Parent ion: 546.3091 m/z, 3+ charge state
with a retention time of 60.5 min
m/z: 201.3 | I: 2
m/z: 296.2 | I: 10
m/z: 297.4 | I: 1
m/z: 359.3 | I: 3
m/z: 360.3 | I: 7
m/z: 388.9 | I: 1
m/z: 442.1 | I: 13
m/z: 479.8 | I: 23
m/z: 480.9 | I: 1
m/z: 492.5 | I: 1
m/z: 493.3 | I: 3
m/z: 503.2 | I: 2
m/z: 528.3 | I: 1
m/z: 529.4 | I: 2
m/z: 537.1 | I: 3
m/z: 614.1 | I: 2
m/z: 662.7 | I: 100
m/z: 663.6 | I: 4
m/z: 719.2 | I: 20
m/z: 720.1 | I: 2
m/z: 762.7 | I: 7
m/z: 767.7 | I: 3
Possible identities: {"LSIPLEAHPLDLYR": 0.99}
Formula: C76H121N19O21 | Monoisotopic mass: 1635.8984 Da | Error: +4.3 ppm | Explained intensity: 82% | Backbone bonds with an ion: 3 of 13 | From protein: Anthranilate synthase component 1 (trpE, A0A1E7YIS7) | Taxon: Acidithiobacillus caldus
Matched peaks:
m/z: 201.3 | I: 2 unknown
m/z: 296.2 | I: 10 b3-H2O
m/z: 297.4 | I: 1 unknown
m/z: 359.3 | I: 3 unknown
m/z: 360.3 | I: 7 unknown
m/z: 388.9 | I: 1 unknown
m/z: 442.1 | I: 13 y11 3+
m/z: 479.8 | I: 23 b9 2+ or y12 3+
m/z: 480.9 | I: 1 unknown
m/z: 492.5 | I: 1 unknown
m/z: 493.3 | I: 3 unknown
m/z: 503.2 | I: 2 unknown
m/z: 528.3 | I: 1 unknown
m/z: 529.4 | I: 2 unknown
m/z: 537.1 | I: 3 unknown
m/z: 614.1 | I: 2 unknown
m/z: 662.7 | I: 100 y11 2+
m/z: 663.6 | I: 4 unknown
m/z: 719.2 | I: 20 y12 2+
m/z: 720.1 | I: 2 unknown
m/z: 762.7 | I: 7 y13 2+
m/z: 767.7 | I: 3 unknown

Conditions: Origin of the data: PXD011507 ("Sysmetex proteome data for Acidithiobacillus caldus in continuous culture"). Species sampled: Acidithiobacillus caldus. Recorded for this sample: strain: DSM 8584; genome: GCF_000175575.2; setting: axenic continuous culture, 38 °C; medium: Mackintosh basal salt medium with 5 mM potassium tetrathionate, pH 2.0. The protease here was trypsin. Measured on LTQ Orbitrap Elite (CID). Fragments were measured at unit resolution, so match them within 0.5 m/z.